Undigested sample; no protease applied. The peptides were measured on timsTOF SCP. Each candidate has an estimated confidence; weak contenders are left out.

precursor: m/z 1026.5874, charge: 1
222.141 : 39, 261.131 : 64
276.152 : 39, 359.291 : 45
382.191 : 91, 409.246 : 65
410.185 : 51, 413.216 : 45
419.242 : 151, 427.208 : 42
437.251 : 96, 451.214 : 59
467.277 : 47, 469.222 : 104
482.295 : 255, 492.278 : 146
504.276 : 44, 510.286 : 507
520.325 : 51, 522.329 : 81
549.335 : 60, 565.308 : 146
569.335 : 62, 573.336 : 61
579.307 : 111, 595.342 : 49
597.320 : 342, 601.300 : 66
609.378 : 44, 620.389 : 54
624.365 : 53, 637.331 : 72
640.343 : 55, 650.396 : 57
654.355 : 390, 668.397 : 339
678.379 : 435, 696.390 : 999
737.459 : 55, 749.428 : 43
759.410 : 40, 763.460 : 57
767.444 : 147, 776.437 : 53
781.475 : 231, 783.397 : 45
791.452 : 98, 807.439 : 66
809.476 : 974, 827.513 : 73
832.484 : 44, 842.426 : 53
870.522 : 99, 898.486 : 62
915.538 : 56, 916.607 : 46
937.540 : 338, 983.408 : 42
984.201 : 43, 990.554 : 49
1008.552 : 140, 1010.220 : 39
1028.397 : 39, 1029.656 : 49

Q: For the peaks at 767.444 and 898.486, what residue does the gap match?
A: The step is 131.042; methionine (M) has residue mass 131.040 and matches it.

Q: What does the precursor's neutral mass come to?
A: 1025.580 Da; that is (m/z − 1.00728) times 1.

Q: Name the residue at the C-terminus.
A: Alanine (A).

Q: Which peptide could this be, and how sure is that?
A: KMLHSVLQA, probability 99%

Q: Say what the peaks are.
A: 382.191 int(MLH) | 437.251 int(LHSV) | 469.222 int(MLHS) | 482.295 a4 | 492.278 b4-18 | 510.286 b4 | 579.307 b5-18 | 597.320 b5 | 637.331 y6-17 | 654.355 y6 | 668.397 a6 | 678.379 b6-18 | 696.390 b6 | 749.428 y7-18 | 767.444 y7 | 781.475 a7 | 809.476 b7 | 898.486 y8 | 937.540 b8

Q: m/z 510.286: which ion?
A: Peak m/z 510.286 -> b4: the first 4 residues (KMLH), charge 1+.

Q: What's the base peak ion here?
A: The ion observed at m/z 696.390 is b6. It represents the first 6 residues (KMLHSV), charge 1+.

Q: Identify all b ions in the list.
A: b4, b5, b6, b7 and b8.

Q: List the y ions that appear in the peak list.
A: y6, y7 and y8.